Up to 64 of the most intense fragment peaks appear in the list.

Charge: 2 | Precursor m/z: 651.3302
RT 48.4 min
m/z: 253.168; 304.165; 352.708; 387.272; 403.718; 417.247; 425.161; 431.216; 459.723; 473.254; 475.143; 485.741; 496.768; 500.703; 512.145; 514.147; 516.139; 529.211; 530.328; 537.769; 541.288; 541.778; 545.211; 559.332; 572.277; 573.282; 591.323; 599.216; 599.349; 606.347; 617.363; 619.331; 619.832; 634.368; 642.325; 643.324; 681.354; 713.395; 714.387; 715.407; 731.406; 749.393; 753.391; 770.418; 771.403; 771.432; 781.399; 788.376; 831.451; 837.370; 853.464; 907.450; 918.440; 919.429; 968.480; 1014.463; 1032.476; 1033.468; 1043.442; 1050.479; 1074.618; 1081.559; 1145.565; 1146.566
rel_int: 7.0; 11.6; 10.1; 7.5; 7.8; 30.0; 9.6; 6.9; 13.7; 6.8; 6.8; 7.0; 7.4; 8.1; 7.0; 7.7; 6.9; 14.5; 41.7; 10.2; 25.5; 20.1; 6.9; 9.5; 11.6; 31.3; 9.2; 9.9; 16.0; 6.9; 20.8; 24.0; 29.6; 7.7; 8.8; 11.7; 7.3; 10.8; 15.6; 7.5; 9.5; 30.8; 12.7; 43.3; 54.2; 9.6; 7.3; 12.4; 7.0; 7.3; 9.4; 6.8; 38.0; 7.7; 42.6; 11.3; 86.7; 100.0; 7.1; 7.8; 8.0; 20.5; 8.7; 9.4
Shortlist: no reliable match
Precursor neutral mass: 1300.646 Da

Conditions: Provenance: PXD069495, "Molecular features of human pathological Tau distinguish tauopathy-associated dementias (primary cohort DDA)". Sample origin: Homo sapiens. The protease here was trypsin. Data were collected on timsTOF Pro.